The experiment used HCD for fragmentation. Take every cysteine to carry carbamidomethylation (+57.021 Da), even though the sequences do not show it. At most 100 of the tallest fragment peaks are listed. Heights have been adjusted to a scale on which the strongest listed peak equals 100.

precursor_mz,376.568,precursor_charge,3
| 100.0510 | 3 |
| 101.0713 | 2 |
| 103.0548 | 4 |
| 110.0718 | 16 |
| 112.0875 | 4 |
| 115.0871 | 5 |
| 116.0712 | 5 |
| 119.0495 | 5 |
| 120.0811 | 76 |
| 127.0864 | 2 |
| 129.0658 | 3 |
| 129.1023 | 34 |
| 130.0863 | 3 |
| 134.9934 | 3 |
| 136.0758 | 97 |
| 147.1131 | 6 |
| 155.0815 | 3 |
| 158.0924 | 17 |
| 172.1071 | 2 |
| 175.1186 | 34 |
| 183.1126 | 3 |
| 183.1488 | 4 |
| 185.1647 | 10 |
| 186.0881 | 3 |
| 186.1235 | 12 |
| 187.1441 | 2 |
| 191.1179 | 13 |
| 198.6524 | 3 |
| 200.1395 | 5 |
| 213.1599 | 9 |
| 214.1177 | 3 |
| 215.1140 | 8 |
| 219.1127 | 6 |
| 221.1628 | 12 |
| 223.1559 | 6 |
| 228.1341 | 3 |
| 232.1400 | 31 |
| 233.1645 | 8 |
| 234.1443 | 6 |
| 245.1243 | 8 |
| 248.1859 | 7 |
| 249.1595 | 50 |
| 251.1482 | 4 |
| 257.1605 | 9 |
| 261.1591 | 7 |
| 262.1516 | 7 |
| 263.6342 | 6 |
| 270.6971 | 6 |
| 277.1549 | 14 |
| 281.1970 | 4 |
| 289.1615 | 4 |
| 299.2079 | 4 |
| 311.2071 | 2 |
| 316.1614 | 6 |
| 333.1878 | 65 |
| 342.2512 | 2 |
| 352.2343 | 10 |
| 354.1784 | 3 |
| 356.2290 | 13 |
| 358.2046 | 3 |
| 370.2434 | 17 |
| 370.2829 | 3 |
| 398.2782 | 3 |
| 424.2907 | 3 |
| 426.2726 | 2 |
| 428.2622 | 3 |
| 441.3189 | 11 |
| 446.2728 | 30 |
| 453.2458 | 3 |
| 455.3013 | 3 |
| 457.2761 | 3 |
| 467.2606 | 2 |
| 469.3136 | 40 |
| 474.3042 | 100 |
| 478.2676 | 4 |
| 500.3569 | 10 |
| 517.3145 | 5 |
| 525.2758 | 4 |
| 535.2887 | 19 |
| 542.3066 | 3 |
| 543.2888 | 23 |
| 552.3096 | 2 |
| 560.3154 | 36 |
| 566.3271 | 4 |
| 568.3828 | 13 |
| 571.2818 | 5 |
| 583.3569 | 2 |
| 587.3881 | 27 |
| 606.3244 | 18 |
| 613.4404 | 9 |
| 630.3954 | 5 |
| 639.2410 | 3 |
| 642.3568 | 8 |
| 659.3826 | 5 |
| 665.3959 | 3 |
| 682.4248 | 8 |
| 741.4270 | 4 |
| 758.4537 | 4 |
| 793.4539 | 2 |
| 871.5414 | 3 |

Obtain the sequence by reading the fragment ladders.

Charge 3+ and m/z 376.568 put the neutral mass of the precursor at 1126.682 Da.

y series, C-terminal residue first, counted from water plus a proton (19.018):
y1 175.1186: +156.1008 = R
y2 232.1400: +57.0214 = G
y3 333.1878: +101.0478 = T
y4 446.2728: +113.0850 = L/I
y5 560.3154: +114.0426 = N
y6 659.3826: +99.0672 = V
y7 758.4537: +99.0711 = V
y8 871.5414: +113.0877 = L/I
Spacing between the final y ion and MH+: 256.15 = possibly K + Q

b ladder from the N-terminus, baseline proton = 1.007:
b? 129.0658: +128.0585 = possibly Q, or A + G
b? 257.1605: +128.0947 = K
b? 370.2434: +113.0829 = L/I
b? 469.3136: +99.0702 = V
b? 568.3828: +99.0692 = V
b? 682.4248: +114.0420 = N

Combined: <gap 128.0585>KLVVNLTGR. These steps give only the mass of each gap. L = Leu or Ile.

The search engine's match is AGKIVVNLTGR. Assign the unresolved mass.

Gap 128.0585 -> AG (128.059)
Whole peptide: calculated 1126.682 Da, measured 1126.682.

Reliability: confident
Peaks accounted for:
101.07	a2
112.09	Imm-R-NH3
120.08	b3-H2O++
129.07	b2
158.09	y1-NH3
175.12	y1
215.11	y2-NH3
232.14	y2
257.16	b3
299.21	internal GKI
316.16	y3-NH3
333.19	y3
342.25	a4
352.23	b4-H2O
370.24	b4
398.28	internal GKIV
426.27	internal IVVN
428.26	y4-H2O
441.32	a5
446.27	y4
469.31	b5
542.31	y5-H2O
543.29	y5-NH3
560.32	y5
568.38	b6
642.36	y6-NH3
659.38	y6
665.40	b7-NH3
682.42	b7
741.43	y7-NH3
758.45	y7
871.54	y8